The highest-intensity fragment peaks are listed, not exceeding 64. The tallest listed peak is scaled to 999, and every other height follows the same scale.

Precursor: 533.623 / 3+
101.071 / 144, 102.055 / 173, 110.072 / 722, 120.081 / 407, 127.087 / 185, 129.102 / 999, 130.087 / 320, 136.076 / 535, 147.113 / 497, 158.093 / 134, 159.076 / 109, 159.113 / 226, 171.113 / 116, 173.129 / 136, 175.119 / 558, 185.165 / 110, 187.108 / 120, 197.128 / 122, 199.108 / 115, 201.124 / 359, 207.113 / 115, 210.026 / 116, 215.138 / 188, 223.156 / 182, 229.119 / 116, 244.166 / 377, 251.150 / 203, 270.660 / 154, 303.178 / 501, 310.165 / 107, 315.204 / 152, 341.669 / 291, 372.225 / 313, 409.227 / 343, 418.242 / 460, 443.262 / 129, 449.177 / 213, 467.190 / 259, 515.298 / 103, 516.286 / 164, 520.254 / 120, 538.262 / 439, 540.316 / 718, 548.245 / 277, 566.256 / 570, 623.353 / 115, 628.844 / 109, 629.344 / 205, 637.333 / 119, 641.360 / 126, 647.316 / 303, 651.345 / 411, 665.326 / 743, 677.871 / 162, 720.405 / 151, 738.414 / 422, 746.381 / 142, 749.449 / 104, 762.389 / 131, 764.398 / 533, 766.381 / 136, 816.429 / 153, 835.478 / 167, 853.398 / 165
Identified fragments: 147.113 y1 +K, 315.204 y3 +PA, 372.225 y4 +G, 443.262 y5 +A, 540.316 y6 +P, 270.660 y6^2, 641.360 y7 +T, 738.414 y8 +P, 835.478 y9 +P, 418.242 y9^2, 467.190 b4, 566.256 b5 +V, 665.326 b6 +V, 764.398 b7 +V, 129.102 y1-H2O, 130.087 y1-NH3, 201.124 y2-NH3, 623.353 y7-H2O, 720.405 y8-H2O, 409.227 y9-H2O^2, 449.177 b4-H2O, 548.245 b5-H2O, 647.316 b6-H2O, 746.381 b7-H2O, 102.055 a1, 538.262 a5, 637.333 a6, 171.113 int. PT-CO, 197.128 int. VP, 199.108 int. PT, 110.072 imm(H)
Interpretation: EAEHVVVPPTPAGPAK 99%
PTMs: none | Theoretical neutral mass: 1597.8464 Da | Share of listed intensity explained: 60% | Cleavages seen: 11 of 15 | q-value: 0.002 | Source protein: Unconventional myosin-VI (DPMN_128365, A0A9D4JXB7) | Residues: 1122-1137 | Stretches of unproven order: E1-H4, P14-A15

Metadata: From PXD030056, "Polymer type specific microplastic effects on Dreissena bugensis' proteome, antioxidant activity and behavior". organism=Dreissena rostriformis bugensis. Sample conditions: material: digestive gland. The digesting enzyme was trypsin. The instrument used was Q Exactive HF-X.